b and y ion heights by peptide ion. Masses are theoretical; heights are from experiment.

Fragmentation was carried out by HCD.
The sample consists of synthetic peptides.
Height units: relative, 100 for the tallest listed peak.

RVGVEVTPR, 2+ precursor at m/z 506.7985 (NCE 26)
175.119 25 y1
272.172 15 y2
472.288 92 y4
541.309 86 b5
640.378 32 b6
741.425 100 b7
856.489 58 y8

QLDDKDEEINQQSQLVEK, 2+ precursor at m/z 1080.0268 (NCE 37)
147.113 74 y1
242.150 36 b2
276.155 100 y2
357.177 15 b3
375.224 83 y3
472.204 18 b4
488.308 55 y4
616.366 22 y5
664.802 9 b11 2+
703.398 64 y6
715.326 11 b6
772.347 14 b13 2+
831.457 21 y7
844.368 15 b7
959.516 23 y8
973.411 18 b8
1073.559 43 y9
1086.495 24 b9
1186.643 24 y10
1200.538 14 b10
1328.596 9 b11
1444.728 10 y12

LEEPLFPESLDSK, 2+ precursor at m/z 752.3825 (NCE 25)
147.113 1 y1
234.145 5 y2
243.134 54 b2
349.172 3 y3
372.177 31 b3
388.195 2 y7 2+
461.729 4 y8 2+
462.256 1 y4
518.271 1 y9 2+
549.288 5 y5
566.798 68 y10 2+
582.313 9 b5
631.319 21 y11 2+
678.330 2 y6
729.382 22 b6
775.383 100 y7
922.452 30 y8
955.477 1 b8
1035.536 8 y9
1132.589 87 y10
1261.631 16 y11
1270.620 1 b11
1390.674 1 y12